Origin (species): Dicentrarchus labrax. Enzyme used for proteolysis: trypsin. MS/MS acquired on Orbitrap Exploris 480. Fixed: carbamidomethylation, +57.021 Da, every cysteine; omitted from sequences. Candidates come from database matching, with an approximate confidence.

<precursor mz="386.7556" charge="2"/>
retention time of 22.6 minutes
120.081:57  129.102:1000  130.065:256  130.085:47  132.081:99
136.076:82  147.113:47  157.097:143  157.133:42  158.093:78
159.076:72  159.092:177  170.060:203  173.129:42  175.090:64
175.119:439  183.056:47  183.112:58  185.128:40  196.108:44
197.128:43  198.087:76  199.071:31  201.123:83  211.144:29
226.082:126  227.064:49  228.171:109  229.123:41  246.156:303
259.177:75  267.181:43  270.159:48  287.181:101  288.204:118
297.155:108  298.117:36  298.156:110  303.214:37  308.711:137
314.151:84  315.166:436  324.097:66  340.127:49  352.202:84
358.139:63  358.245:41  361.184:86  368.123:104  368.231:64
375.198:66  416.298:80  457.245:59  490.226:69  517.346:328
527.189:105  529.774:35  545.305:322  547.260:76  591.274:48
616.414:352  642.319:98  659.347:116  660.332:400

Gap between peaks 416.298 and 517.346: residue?
The residue matching the gap of 101.048 is threonine (T), residue mass 101.048.

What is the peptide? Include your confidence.
VGVTLKR
Est. probability: 90%

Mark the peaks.
129.102,a2+
157.097,b2+
158.093,y1-NH3+
175.119,y1+
228.171,a3+
259.177,y4++
303.214,y2+
308.711,y5++
416.298,y3+
517.346,y4+
616.414,y5+

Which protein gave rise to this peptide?
Myosin IXA (A0A8C4HKM4), residues 475 to 481.